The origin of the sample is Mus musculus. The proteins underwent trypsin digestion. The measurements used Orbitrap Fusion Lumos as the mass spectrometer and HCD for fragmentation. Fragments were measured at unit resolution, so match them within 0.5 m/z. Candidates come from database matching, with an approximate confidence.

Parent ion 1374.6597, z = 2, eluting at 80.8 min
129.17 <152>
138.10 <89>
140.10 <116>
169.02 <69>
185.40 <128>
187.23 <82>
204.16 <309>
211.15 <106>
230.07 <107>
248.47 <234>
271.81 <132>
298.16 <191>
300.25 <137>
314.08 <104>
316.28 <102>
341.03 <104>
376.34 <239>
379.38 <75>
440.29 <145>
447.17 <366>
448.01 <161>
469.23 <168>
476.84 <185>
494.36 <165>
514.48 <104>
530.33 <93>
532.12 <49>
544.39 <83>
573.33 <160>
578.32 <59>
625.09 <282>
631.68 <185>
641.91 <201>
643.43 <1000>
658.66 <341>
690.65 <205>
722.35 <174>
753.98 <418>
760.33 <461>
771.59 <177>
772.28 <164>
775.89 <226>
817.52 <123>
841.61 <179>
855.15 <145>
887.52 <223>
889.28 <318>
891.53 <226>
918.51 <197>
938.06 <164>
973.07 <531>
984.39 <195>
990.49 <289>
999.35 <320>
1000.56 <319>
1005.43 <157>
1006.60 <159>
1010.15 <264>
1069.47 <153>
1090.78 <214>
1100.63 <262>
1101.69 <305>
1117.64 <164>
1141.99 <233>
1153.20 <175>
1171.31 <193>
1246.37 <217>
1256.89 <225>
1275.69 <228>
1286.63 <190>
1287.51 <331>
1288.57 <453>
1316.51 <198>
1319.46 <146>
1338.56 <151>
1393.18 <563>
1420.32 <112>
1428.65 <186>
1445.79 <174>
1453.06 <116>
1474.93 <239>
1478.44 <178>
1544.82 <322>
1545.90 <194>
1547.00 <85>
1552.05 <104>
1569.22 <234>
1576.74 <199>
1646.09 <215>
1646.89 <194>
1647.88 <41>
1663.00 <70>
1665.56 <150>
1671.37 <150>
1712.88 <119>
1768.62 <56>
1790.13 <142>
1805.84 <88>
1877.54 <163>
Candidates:
1. IVDTTDDETLTEEWTLDQPVAQTK (99%)
Modified residues: none | Monoisotopic mass: 2747.3025 Da | Mass error: +0.8 ppm | Matched intensity: 26% | Backbone bonds with an ion: 13 of 23 | Protein's organism: Mus musculus | Stretches of unproven order: I1-T5, L16-D17, P19-V20, Q22-K24
Assigned peaks: 129.17 [y1-H2O] | 185.40 [a2] | 300.25 [a3] | 376.34 [y3] | 447.17 [y4] | 530.33 [b5] | 643.43 [y6] | 760.33 [b7] | 771.59 [y7] | 889.28 [b8] | 990.49 [b9] | 999.35 [y9] | 1100.63 [y10] | 1286.63 [y11] | 1544.82 [y13] | 1545.90 [y13 M+1] | 1646.09 [y14] | 1646.89 [y14 M+1]